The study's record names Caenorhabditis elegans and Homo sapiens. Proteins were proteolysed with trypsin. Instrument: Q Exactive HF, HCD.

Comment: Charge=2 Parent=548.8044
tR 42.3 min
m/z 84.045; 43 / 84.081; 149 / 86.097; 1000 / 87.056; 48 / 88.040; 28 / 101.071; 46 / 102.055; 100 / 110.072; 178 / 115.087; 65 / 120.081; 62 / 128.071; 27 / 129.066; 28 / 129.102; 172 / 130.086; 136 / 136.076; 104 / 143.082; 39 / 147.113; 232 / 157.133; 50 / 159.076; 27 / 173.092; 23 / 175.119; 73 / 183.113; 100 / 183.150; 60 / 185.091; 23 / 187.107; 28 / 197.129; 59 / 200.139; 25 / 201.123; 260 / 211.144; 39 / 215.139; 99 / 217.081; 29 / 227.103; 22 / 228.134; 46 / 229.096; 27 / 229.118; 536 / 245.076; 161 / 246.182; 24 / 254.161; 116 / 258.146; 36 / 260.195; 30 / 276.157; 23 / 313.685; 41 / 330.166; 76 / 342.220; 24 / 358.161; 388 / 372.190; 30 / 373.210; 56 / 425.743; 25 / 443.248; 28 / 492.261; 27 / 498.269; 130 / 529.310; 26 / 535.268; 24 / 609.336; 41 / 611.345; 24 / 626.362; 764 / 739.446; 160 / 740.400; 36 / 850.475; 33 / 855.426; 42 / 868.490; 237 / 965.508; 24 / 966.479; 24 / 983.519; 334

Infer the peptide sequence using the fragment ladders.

In neutral form, the 2+ precursor at m/z 548.8044 has a mass of 1095.594 Da.

y ladder, starting at 19.018 for water plus a proton, read from the C-terminus:
y1 147.113: +128.095 = K
y2 276.157: +129.044 = E
y3 373.210: +97.053 = P
y4 529.310: +156.100 = R
y5 626.362: +97.052 = P
y6 739.446: +113.084 = L/I
y7 868.490: +129.044 = E
y8 983.519: +115.029 = D
Final y -> MH+: 113.08 = L/I

From the N-terminus, the b series, with one proton (1.007) as its origin:
b2 229.118: +228.111 = a gap (could be D + L/I, or E + V, or M + P, in either order)
b3 358.161: +129.043 = E

For the matched peptide, IDEIPRPEK, the calculated mass is 1095.592 Da. The ladders do not distinguish L from I.

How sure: almost certain
Peaks accounted for: 84.045 (imm(E-H2O)), 84.081 (imm(K-NH3)), 86.097 (imm(L/I)), 88.040 (imm(D)), 102.055 (imm(E)), 129.102 (y1-H2O), 130.086 (y1-NH3), 147.113 (y1), 183.150 (internal IP-CO), 201.123 (a2), 211.144 (internal IP), 217.081 (internal DE-CO), 227.103 (internal PE), 229.118 (b2), 245.076 (internal DE), 254.161 (internal PR), 258.146 (y2-H2O), 276.157 (y2), 313.685 (y5 2+), 330.166 (a3), 358.161 (b3), 373.210 (y3), 425.743 (y7-H2O 2+), 492.261 (y8 2+), 529.310 (y4), 609.336 (y5-NH3), 626.362 (y5), 739.446 (y6), 850.475 (y7-H2O), 868.490 (y7), 965.508 (y8-H2O), 983.519 (y8)